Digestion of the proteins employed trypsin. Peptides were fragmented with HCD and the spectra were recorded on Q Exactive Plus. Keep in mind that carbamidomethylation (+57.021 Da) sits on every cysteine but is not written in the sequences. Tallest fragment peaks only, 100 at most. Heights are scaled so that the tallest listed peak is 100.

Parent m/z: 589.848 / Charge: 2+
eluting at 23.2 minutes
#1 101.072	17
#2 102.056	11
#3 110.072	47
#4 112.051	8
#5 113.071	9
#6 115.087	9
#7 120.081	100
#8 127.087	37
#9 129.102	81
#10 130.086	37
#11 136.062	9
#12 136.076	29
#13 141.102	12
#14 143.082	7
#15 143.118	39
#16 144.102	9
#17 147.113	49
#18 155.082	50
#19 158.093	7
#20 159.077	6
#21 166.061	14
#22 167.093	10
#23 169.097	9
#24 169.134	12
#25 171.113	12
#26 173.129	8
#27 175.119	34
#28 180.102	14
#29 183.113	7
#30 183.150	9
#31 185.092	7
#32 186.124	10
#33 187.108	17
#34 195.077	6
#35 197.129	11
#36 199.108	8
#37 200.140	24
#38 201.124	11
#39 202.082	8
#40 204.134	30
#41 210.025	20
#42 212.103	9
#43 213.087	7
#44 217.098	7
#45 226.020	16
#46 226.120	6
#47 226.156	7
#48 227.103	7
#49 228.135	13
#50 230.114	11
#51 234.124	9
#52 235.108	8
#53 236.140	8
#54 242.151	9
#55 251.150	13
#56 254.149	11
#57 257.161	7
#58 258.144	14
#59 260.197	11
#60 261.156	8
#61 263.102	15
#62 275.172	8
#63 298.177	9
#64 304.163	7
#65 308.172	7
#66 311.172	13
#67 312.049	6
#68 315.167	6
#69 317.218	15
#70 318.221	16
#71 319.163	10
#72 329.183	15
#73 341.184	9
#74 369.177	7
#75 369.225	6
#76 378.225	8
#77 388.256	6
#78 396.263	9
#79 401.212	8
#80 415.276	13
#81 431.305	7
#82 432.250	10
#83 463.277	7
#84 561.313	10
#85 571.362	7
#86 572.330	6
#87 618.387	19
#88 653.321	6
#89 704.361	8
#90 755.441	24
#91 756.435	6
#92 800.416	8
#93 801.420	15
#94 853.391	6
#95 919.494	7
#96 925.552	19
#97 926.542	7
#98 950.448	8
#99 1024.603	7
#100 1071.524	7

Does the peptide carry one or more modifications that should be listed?
None to report.

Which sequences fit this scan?
GPVGLHGLTSLK [0.99]

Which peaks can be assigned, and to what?
y1-H2O+ 129.102 | b2+ 155.082 | y1+ 147.113 | imm. H 110.072 | y1-NH3+ 130.086 | a2+ 127.087 | y7+ 755.441 | y9+ 925.552 | y6+ 618.387 | b4+ 311.172 | y2+ 260.197 | b3+ 254.149 | b6+ 561.313 | b3-H2O+ 236.140 | y7++ 378.225 | a3+ 226.156 | y10+ 1024.603 | b10+ 919.494 | y9++ 463.277 | int(GLH) 308.172 | y7-H2O++ 369.225

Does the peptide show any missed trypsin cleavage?
Missed cleavages: none.

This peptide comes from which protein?
Gamma-glutamyl phosphate reductase (proA, A0A177LYF6, Methylomonas methanica), residues 396 to 407 (not unique: other genes encoding it, 1).

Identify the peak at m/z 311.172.
The signal at m/z 311.172 corresponds to b4+, namely the first 4 residues (GPVG), charge 1+.

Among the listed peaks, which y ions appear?
y1, y2, y6, y7, y9 and y10.